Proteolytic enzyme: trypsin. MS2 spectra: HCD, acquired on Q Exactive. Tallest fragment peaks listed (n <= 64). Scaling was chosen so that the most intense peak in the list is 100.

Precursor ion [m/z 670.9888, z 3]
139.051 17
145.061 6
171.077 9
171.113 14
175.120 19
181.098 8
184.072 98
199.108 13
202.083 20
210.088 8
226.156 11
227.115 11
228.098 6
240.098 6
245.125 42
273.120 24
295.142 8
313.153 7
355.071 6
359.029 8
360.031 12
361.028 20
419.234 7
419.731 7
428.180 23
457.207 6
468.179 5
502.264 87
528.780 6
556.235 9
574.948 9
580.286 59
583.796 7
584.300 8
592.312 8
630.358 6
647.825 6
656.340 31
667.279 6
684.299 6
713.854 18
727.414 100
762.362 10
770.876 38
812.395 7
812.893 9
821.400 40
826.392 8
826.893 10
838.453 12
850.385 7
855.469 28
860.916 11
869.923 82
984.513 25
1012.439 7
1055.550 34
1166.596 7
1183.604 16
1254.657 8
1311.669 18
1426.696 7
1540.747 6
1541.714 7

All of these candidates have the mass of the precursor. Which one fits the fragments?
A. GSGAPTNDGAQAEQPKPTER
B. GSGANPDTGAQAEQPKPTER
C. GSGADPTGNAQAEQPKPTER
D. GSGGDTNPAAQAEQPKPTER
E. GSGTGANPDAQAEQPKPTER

A, which is GSGAPTNDGAQAEQPKPTER.

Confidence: near certain
Marked peaks: y6 at 727.41; b3-H2O at 184.07; y4 at 502.26; y16++ at 869.92; a4 at 245.13; y15++ at 821.40; y14++ at 770.88; y9 at 1055.55; y12++ at 656.34; y7 at 855.47; y8 at 984.51; b4 at 273.12; internal-PTND at 428.18; b3 at 202.08; y1 at 175.12; y12 at 1311.67; y13++ at 713.85; y10 at 1183.60; internal-PT-CO at 171.11; internal-PT at 199.11; y7-NH3 at 838.45; y16-H2O++ at 860.92; internal-PK at 226.16; y14-NH3++ at 762.36; internal-PTNDGA at 556.24; y15-NH3++ at 812.89; internal-PT-H2O at 181.10; internal-PTN-H2O at 295.14; y11 at 1254.66; y10++ at 592.31; y10-NH3++ iso1 at 584.30; y10-NH3 at 1166.60; y7-NH3++ at 419.73; y15-H2O++ at 812.40; internal-PTN at 313.15; y7-H2O++ at 419.23; y13 at 1426.70; y10-NH3++ at 583.80; b2 at 145.06; internal-QAEQ at 457.21; y5 at 630.36; y14 at 1540.75; y12-NH3++ at 647.83